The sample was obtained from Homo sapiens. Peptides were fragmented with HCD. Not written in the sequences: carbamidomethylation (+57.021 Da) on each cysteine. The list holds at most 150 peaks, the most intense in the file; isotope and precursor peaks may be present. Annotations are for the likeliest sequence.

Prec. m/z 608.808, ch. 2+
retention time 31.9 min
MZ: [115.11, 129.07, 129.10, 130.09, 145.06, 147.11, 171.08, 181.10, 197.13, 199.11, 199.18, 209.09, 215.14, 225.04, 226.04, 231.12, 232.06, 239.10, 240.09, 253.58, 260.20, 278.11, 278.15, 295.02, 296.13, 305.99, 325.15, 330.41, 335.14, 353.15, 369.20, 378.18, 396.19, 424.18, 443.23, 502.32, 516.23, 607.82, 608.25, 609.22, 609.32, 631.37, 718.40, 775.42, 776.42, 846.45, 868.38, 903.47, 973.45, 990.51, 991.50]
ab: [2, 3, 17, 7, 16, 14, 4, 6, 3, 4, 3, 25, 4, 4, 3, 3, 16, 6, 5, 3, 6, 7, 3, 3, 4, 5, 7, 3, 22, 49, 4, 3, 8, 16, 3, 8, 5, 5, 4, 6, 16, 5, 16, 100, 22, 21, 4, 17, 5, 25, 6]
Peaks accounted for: y1 147.11 | y2 260.20 | y4 502.32 | y6 718.40 | y7 775.42 | y8 846.45 | y9 903.47 | y10 990.51 | y1-H2O 129.10 | y1-NH3 130.09 | y9-H2O++ 443.23 | b2-H2O 209.09 | b3-H2O 296.13 | b4-H2O 353.15 | b5-H2O 424.18 | a2 199.11 | int. GA 129.07 | int. SG 145.06 | y7 isotope 776.42
Putative IDs:
1) EPSGAGSEELIK (prob. 99%)
Mods: none
Intensity explained: 67%
Protein match: Caveolae-associated protein 1 (CAVIN1, Q6NZI2)
Species: Homo sapiens
Stretches of unproven order: E1-P2, S7-E8, E9-L10